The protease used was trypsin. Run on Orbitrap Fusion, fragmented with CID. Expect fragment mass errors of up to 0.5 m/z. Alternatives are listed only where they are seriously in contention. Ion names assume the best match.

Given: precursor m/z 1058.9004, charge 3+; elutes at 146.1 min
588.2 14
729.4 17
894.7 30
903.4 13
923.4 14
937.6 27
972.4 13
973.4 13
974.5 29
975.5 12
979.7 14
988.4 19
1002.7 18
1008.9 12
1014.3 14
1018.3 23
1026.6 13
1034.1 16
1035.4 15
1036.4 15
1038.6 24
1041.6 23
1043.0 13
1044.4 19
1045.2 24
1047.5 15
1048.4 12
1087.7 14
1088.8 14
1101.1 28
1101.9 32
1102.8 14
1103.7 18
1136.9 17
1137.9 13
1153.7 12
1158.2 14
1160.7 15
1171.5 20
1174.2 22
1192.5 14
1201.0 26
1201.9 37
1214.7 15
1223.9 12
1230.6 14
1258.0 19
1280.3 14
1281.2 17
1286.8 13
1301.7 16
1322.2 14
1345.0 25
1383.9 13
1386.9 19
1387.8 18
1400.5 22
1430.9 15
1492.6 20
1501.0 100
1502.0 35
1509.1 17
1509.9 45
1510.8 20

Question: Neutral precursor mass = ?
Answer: 3173.679 Da, which is the difference m/z − 1.00728 multiplied by 3.

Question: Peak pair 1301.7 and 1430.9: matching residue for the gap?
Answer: Delta = 129.2; match: glutamate (E) (residue mass 129.0).

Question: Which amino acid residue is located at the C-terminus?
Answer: R = arginine.

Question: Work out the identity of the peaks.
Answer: b4 (729.4) | y13 2+ (894.7) | y7 (903.4) | b12 2+ (937.6) | y8 (974.5) | y8 iso1 (975.5) | b13 2+ (988.4) | y15 2+ (1002.7) | b7-NH3 (1041.6) | y9 (1087.7) | b15 2+ (1101.1) | b16 2+ (1136.9) | b8-H2O (1153.7) | b8 (1171.5) | y19 2+ (1223.9) | b18 2+ (1258.0) | y20 2+ (1280.3) | y11 (1301.7) | b19 2+ (1322.2) | y21 2+ (1345.0) | b20 2+ (1386.9) | y12 (1430.9) | b22 2+ (1501.0)

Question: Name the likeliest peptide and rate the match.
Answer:
1) (tmt)-EQELNQSISEK(tmt)ETLIAEIEELDR: 0.99

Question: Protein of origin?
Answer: Thyroid receptor-interacting protein 11 (TRIP11, Q15643), residues 480 to 502.

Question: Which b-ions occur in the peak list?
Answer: b4, b8, b12, b13, b15, b16, b18, b19, b20 and b22.